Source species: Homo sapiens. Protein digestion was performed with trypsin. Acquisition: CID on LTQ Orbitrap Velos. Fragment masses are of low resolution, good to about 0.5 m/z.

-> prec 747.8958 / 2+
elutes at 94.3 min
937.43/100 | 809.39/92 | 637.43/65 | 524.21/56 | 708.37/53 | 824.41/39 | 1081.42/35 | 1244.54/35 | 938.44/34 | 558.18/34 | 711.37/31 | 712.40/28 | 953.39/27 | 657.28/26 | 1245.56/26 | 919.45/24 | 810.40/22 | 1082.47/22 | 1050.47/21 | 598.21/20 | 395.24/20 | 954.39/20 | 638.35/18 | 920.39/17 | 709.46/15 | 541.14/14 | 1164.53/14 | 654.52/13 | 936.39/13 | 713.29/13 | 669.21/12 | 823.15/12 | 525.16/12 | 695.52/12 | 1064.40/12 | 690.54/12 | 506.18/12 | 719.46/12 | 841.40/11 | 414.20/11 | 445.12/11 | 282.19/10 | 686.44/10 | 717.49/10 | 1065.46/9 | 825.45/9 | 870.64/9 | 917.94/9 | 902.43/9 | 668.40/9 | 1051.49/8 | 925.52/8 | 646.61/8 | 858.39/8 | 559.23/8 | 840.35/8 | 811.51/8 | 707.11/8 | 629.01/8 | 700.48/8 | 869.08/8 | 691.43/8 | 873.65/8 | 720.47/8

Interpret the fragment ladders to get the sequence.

A precursor at m/z 747.8958 with charge 2+ means a neutral mass of 1493.777 Da.

y ions: C-terminus first, starting mass water plus a proton (19.018):
y(n) 282.19: +263.17 = residues left unassigned
y(n) 395.24: +113.05 = L/I
y(n) 524.21: +128.97 = E
y(n) 637.43: +113.22 = L/I
y(n) 708.37: +70.94 = A
y(n) 809.39: +101.02 = T
y(n) 937.43: +128.04 = K/Q
y(n) 1050.47: +113.04 = L/I
y(n) 1164.53: +114.06 = N
Beyond the last y ion, up to the whole peptide (MH+): 330.25 = residues left unassigned

b series | from N-terminus | start H+ (1.007):
b(n) 445.12: +444.11 = residues left unassigned
b(n) 558.18: +113.06 = L/I
b(n) 858.39: +300.21 = possibly H + Y, or N + W

Together the steps give [330.25 Da]NL(K/Q)TALEL[263.17 Da], with each open stretch written as its mass. Any L could be I.

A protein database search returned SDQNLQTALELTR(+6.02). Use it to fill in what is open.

- SDQ: calculated 330.118, observed 330.25
- TR(+6.02): calculated 263.169, observed 263.17
Peptide mass: 1493.778 Da (calculated).

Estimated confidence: very strong, 99%
Annotation:
y8	937.43
y7	809.39
y5	637.43
y4	524.21
y6	708.37
y8 iso1	938.44
b5	558.18
b9-H2O	953.39
y8-H2O	919.45
y7 iso1	810.40
y9	1050.47
y3	395.24
y5 iso1	638.35
y6 iso1	709.46
b5-NH3	541.14
y10	1164.53
b6-NH3	669.21
y4 iso1	525.16
y4-H2O	506.18
b4	445.12
y2	282.19
y9 iso1	1051.49
b8	858.39
b5 iso1	559.23
b8-H2O	840.35